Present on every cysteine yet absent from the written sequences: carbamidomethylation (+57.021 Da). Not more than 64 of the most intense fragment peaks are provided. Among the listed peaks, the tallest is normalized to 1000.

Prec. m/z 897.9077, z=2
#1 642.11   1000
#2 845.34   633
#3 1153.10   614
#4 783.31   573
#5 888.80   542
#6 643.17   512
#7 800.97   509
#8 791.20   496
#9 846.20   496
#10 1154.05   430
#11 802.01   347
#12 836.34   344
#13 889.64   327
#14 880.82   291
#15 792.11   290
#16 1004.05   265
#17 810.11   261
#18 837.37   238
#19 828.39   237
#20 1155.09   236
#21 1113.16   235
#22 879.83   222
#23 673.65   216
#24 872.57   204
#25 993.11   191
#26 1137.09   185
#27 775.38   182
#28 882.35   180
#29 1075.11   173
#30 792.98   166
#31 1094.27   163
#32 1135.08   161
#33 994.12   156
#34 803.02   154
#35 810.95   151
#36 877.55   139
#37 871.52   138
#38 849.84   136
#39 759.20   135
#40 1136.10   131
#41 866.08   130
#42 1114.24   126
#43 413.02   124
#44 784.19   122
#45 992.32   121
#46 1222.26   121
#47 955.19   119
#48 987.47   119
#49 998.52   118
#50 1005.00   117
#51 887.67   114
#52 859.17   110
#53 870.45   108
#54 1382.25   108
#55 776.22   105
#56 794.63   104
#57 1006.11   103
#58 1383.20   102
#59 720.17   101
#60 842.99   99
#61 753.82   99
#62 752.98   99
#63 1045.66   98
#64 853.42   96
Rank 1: DILACFADSCPPGTLAS
Estimated confidence: 0.90
Modified residues: only the fixed ones; Molecular formula: C76H119N19O27S2; Intensity explained: 37%; Cleavages seen: 6 of 16; Precursor neutral mass: 1793.801 Da; Residues the ladder does not order: D1-A4, D8-S9, P11-S17
Marked peaks:
642.11,y7
1004.05,y10
1075.11,y11
1222.26,y12
1382.25,y13
413.02,b4
720.17,b6
791.20,b7
993.11,b9
1153.10,b10
1135.08,b10-18
888.80,precursor-18^2+
643.17,y7 M+1
792.11,b7 M+1
1005.00,y10 M+1
1136.10,b10-18 M+1
1154.05,b10 M+1
1383.20,y13 M+1

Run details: Peptides were produced with trypsin as the protease. Fragmentation | CID. MS2 resolution: low (0.5 m/z tolerance).